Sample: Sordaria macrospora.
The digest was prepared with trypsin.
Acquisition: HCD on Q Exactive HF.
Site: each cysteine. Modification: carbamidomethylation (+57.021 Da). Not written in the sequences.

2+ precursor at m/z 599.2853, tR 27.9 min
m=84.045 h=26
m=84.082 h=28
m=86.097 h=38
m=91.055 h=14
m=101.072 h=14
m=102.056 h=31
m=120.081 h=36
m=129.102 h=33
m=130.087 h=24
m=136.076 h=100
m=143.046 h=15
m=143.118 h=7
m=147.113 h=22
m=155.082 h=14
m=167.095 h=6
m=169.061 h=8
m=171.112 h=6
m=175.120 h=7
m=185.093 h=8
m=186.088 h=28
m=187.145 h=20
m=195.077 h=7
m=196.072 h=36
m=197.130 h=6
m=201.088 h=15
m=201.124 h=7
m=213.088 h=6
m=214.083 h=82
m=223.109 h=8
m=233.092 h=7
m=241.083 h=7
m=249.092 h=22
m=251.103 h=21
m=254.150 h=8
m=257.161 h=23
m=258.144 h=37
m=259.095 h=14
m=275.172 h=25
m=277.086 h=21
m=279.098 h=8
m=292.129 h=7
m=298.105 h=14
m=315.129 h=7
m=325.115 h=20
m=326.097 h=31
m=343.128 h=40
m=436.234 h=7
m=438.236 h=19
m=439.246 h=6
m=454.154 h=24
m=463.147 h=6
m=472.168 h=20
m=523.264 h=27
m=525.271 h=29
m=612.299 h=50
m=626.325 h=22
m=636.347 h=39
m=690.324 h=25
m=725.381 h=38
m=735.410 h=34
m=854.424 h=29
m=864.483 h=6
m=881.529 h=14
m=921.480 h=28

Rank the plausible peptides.
* M(ox)EGEVISGFGR: 0.99

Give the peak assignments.
y1 +R	175.12
y4 +GFG	436.23
y5 +S	523.26
y6 +I	636.35
y7 +V	735.41
y9 +GE	921.48
b2 +M(ox)E	277.09
b4 +GE	463.15
b2-CH4SO	213.09
a2	249.09
E-H2O immonium	84.05
L/I immonium	86.10
E immonium	102.06
F immonium	120.08

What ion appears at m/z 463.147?
Peak m/z 463.147 -> b4: the first 4 residues (MEGE), charge 1+.